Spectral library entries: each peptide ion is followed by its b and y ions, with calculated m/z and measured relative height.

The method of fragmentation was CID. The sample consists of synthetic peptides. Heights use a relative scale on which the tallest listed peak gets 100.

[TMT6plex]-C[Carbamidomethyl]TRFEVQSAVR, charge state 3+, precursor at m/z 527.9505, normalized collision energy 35
(175.119 17) y1
(274.187 2) y2
(324.178 14) b3++
(330.195 1) y6++
(345.224 7) y3
(390.201 8) b1
(394.717 2) y7++
(397.713 3) b4++
(432.257 18) y4
(462.234 41) b5++
(491.249 8) b2
(511.768 41) b6++
(546.301 4) y9++
(560.315 25) y5
(575.797 16) b7++
(596.825 9) y10++
(619.313 29) b8++
(647.350 5) b3
(654.832 100) b9++
(659.383 27) y6
(704.366 22) b10++
(788.426 7) y7
(935.495 5) y8

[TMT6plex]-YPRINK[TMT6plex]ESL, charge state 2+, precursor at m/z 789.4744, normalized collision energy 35
(393.234 22) b1
(544.835 2) y7++
(593.361 24) y8++
(615.890 15) b6++
(646.387 8) b3
(680.411 100) b7++
(705.434 7) y4
(723.927 24) b8++
(759.471 17) b4
(819.477 7) y5
(873.514 5) b5
(932.561 10) y6
(1088.662 2) y7
(1185.715 28) y8

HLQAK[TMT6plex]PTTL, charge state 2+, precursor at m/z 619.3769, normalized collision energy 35
(233.150 4) y2
(251.150 59) b2
(379.209 8) b3
(404.256 46) b5++
(430.276 2) y6++
(431.250 36) y4
(450.246 9) b4
(452.782 3) b6++
(494.305 7) y7++
(503.306 13) b7++
(550.847 7) y8++
(553.830 58) b8++
(788.508 23) y5
(807.504 64) b5
(859.545 49) y6
(904.557 2) b6
(987.604 100) y7
(1100.688 11) y8

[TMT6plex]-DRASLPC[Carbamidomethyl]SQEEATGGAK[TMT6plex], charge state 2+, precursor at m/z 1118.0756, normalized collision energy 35
(345.197 13) b1
(376.276 5) y1
(447.313 1) y2
(558.787 100) b8++
(560.296 45) y9++
(561.356 13) y4
(603.812 3) y10++
(659.367 2) b4
(662.403 7) y5
(732.354 6) y12++
(733.441 10) y6
(751.859 2) b11++
(772.451 8) b5
(862.483 8) y7
(867.930 1) y15++
(894.923 2) b15++
(930.441 3) b16++
(945.981 31) y16++
(991.526 2) y8
(1029.535 2) b7
(1206.616 3) y10
(1244.625 2) b9
(1366.647 1) y11
(1373.668 7) b10
(1463.700 17) y12
(1502.711 6) b11
(1573.748 3) b12
(1576.784 1) y13
(1663.816 2) y14
(1674.795 2) b13
(1731.817 2) b14
(1859.875 3) b16
(1890.954 1) y16

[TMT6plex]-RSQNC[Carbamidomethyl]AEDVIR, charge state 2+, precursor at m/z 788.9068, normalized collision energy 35
(288.203 3) y2
(386.271 9) b1
(387.271 67) y3
(438.221 1) b5++
(473.303 2) b2
(502.298 26) y4
(538.261 4) b7++
(595.775 54) b8++
(601.362 4) b3
(631.341 3) y5
(645.309 19) b9++
(701.851 19) b10++
(702.378 18) y6
(715.405 6) b4
(862.409 4) y7
(946.473 3) b6
(976.452 2) y8
(1075.515 27) b7
(1104.510 3) y9
(1190.542 100) b8
(1191.542 69) y10
(1289.611 8) b9
(1402.695 29) b10

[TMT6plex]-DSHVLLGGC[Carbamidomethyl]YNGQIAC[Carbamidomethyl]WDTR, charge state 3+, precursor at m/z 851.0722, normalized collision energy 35
(276.167 13) y2
(285.148 4) b3++
(334.682 13) b4++
(345.197 9) b1
(391.194 23) y3
(404.674 2) y6++
(432.229 4) b2
(447.766 9) b6++
(476.277 11) b7++
(504.787 8) b8++
(525.245 2) y8++
(553.756 1) y9++
(569.288 20) b3
(577.273 22) y4
(584.803 21) b9++
(610.777 5) y10++
(666.334 15) b10++
(668.357 23) b4
(692.309 23) y11++
(723.356 47) b11++
(737.304 46) y5
(751.867 25) b12++
(772.324 7) y12++
(781.441 29) b5
(800.835 9) y13++
(808.341 100) y6
(815.896 68) b13++
(829.346 38) y14++
(872.438 76) b14++
(885.888 10) y15++
(894.525 33) b6
(907.956 54) b15++
(921.425 39) y7
(942.430 14) y16++
(951.546 12) b7
(987.972 19) b16++
(991.964 4) y17++
(1008.568 12) b8
(1049.483 11) y8
(1060.494 4) y18++
(1081.011 24) b17++
(1104.010 5) y19++
(1106.505 30) y9
(1138.525 46) b18++
(1168.598 18) b9
(1189.049 9) b19++
(1220.548 21) y10
(1331.661 4) b10
(1383.611 11) y11
(1445.704 1) b11
(1502.726 1) b12
(1543.642 9) y12
(1600.663 3) y13
(1657.685 9) y14
(1770.769 1) y15

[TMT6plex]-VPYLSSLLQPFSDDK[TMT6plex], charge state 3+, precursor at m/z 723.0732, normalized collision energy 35
(329.239 5) b1
(376.276 39) y1
(420.719 19) y5++
(469.245 58) y6++
(491.303 8) y2
(533.274 14) y7++
(589.355 10) b3
(606.330 17) y3
(646.358 3) y9++
(689.874 4) y10++
(693.362 23) y4
(702.439 14) b4
(733.390 1) y11++
(789.471 6) b5
(840.430 18) y5
(871.464 8) y13++
(876.503 9) b6
(919.991 7) y14++
(937.483 100) y6
(989.587 19) b7
(1065.541 14) y7
(1102.671 10) b8
(1178.625 2) y8
(1230.729 20) b9
(1291.710 1) y9

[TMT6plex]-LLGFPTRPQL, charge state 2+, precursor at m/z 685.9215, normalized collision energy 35
(343.254 59) b1
(357.213 19) y3
(429.745 2) y7++
(456.338 46) b2
(507.819 67) b7++
(513.360 44) b3
(514.798 8) y9++
(556.345 2) b8++
(614.362 3) y5
(620.374 21) b9++
(660.428 78) b4
(711.415 66) y6
(757.481 2) b5
(858.483 30) y7
(915.505 100) y8
(1014.630 13) b7
(1028.589 90) y9

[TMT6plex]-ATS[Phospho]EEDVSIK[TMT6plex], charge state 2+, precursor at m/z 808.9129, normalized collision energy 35
(301.207 12) b1
(376.276 65) y1
(402.255 9) b2
(460.269 2) y6++
(489.360 18) y2
(524.790 3) y7++
(569.253 3) b3
(576.392 53) y3
(608.289 2) y8++
(658.813 9) y9++
(675.460 100) y4
(698.296 6) b4
(790.487 52) y5
(827.339 10) b5
(919.530 21) y6
(942.365 38) b6
(1041.434 33) b7
(1048.572 40) y7
(1128.466 7) b8
(1215.571 9) y8
(1241.550 8) b9
(1316.618 7) y9

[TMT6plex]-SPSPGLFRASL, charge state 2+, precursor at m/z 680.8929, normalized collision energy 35
(219.134 1) y2
(290.171 3) y3
(317.202 48) b1
(414.255 1) b2
(430.753 6) y8++
(446.272 3) y4
(474.269 2) y9++
(501.287 29) b3
(522.795 6) y10++
(536.311 29) b8++
(571.830 23) b9++
(593.341 9) y5
(598.340 1) b4
(615.346 17) b10++
(655.361 10) b5
(706.425 2) y6
(763.446 3) y7
(768.445 32) b6
(860.499 24) y8
(915.514 14) b7
(947.531 6) y9
(1044.584 100) y10

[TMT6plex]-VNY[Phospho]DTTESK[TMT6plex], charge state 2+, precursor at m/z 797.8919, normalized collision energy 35
(329.239 37) b1
(376.276 41) y1
(397.727 2) y5++
(443.282 21) b2
(455.240 5) y6++
(463.308 100) y2
(576.755 5) y7++
(592.350 37) y3
(633.776 9) y8++
(686.311 25) b3
(693.398 42) y4
(801.338 20) b4
(902.386 12) b5
(909.473 21) y6
(1003.434 7) b6
(1132.476 52) b7
(1152.502 14) y7
(1219.508 14) b8
(1266.545 62) y8

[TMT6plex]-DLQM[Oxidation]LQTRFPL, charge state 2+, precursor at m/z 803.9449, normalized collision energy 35
(229.155 5) y2
(345.197 45) b1
(376.223 5) y3
(458.281 20) b2
(532.324 10) y4
(586.340 30) b3
(616.337 60) b8++
(633.372 15) y5
(689.871 100) b9++
(733.375 10) b4
(738.398 95) b10++
(761.430 30) y6
(846.459 10) b5
(874.515 10) y7
(974.518 15) b6
(1021.550 10) y8
(1075.566 5) b7
(1149.609 10) y9
(1262.693 25) y10
(1378.735 5) b9

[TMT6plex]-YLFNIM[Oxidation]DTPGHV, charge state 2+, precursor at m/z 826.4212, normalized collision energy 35
(255.145 8) y2
(312.167 6) y3
(393.234 12) b1
(409.219 50) y4
(506.318 10) b2
(510.267 42) y5
(625.294 6) y6
(653.386 10) b3
(767.429 100) b4
(772.329 16) y7
(880.513 22) b5
(885.413 2) y8
(999.456 4) y9
(1027.548 12) b6
(1142.575 66) b7
(1146.525 6) y10
(1243.623 84) b8
(1259.609 6) y11
(1397.697 16) b10

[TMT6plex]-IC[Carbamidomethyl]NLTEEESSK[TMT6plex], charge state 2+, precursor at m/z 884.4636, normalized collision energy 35
(343.254 36) b1
(376.276 33) y1
(463.308 20) y2
(503.285 24) b2
(550.340 75) y3
(617.328 59) b3
(679.382 64) y4
(713.340 3) y10++
(730.412 58) b4
(808.425 74) y5
(831.460 35) b5
(937.468 42) y6
(960.502 59) b6
(1038.515 100) y7
(1089.545 62) b7
(1151.599 34) y8
(1218.587 55) b8
(1265.642 31) y9
(1305.619 18) b9
(1392.651 15) b10
(1425.673 73) y10